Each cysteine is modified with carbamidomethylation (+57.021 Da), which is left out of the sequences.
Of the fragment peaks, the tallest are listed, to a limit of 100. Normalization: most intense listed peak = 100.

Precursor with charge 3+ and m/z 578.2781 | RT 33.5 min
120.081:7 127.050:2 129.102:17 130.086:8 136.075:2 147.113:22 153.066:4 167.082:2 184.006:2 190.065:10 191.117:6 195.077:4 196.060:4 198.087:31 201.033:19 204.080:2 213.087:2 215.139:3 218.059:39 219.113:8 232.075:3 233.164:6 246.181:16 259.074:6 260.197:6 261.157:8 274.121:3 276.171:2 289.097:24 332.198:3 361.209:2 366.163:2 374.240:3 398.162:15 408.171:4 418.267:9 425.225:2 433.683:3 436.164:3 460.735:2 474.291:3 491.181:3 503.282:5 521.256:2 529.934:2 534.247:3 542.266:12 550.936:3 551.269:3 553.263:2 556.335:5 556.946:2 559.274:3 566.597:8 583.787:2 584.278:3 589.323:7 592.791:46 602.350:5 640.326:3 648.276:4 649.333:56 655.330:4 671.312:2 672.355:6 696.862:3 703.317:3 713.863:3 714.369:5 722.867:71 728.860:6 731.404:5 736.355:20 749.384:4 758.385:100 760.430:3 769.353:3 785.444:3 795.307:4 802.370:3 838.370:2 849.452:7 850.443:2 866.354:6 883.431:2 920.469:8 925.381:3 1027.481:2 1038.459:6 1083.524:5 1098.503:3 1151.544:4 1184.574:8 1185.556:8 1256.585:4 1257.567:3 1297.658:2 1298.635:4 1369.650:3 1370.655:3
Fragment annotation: 120.081: imm(F); 129.102: y1-H2O; 130.086: y1-NH3; 136.075: imm(Y); 147.113: y1; 190.065: a2; 191.117: internal AF-CO; 204.080: internal CA-CO; 215.139: internal LT; 218.059: b2; 219.113: internal AF; 232.075: internal CA; 260.197: y2; 289.097: b3; 332.198: internal AFL; 408.171: a4; 418.267: y4; 436.164: b4; 460.735: y8(2+); 542.266: y9(2+); 583.787: y10-H2O(2+); 584.278: y10-NH3(2+); 592.791: y10(2+); 640.326: y11-H2O(2+); 649.333: y11(2+); 713.863: y12-H2O(2+); 714.369: y12-H2O(2+) iso1; 722.867: y12(2+); 749.384: y13-H2O(2+); 758.385: y13(2+); 760.430: y7; 920.469: y8; 1083.524: y9; 1184.574: y10; 1297.658: y11
Candidate: GCAFLTYCARDSAIK
How sure: 99%
Competing matches: none
Molecular formula: C74H117N21O23S2; Theoretical neutral mass: 1731.8073 Da; Precursor mass error: +3.0 ppm; Intensity explained: 61%; Bond coverage: 10 of 14

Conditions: For these spectra the fragmentation method was HCD. Origin: chemical peptide synthesis.